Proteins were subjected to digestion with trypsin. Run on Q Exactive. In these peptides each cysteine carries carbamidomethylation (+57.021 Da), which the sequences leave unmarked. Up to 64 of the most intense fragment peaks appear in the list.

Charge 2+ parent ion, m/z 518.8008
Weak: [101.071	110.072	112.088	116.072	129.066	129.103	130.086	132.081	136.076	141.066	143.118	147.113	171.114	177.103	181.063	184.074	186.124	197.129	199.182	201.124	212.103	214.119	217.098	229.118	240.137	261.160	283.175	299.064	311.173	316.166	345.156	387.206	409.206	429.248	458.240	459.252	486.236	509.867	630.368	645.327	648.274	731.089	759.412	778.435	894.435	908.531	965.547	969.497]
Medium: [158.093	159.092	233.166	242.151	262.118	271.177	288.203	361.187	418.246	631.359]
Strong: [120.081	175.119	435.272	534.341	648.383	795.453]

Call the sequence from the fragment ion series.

The precursor ion at m/z 518.8008 carries charge 2+, so its neutral mass is 1035.587 Da.

y series, read from the C-terminus, starting from water plus a proton (19.018):
y1 175.119: +156.101 = R
y2 288.203: +113.084 = L/I
y3 435.272: +147.069 = F
y4 534.341: +99.069 = V
y5 648.383: +114.042 = N
y6 795.453: +147.070 = F
y7 908.531: +113.078 = L/I
Spacing between the final y ion and MH+: 128.06 = possibly Q, or A + G (order not shown)

Series: b; read from: N-terminus; start: a proton (1.007):
b? 129.066: +128.059 = possibly Q, or A + G (order not shown)
b? 242.151: +113.085 = L/I

Putting the steps together: [128.059]LFNVFLR. This is not a full sequence. I and L are not distinguished.

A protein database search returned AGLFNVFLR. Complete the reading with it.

AG weighs 128.059, for the gap of 128.059.
The whole peptide comes to 1035.587 Da, against 1035.587 measured.

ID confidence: 0.99
Ions assigned:
ion	m/z
y1	175.119
y2	288.203
y3	435.272
y4	534.341
y5	648.383
y6	795.453
y7	908.531
b2	129.066
b3	242.151
y1-NH3	158.093
y2-NH3	271.177
y3-NH3	418.246
y5-NH3	631.359
b5-NH3	486.236
a2	101.071
int GL-CO	143.118
int GL	171.114
int NV-CO	186.124
int NV	214.119
int LF-CO	233.166
int LF	261.160
int FN	262.118
int FNV	361.187
immonium R-NH3	112.088
immonium F	120.081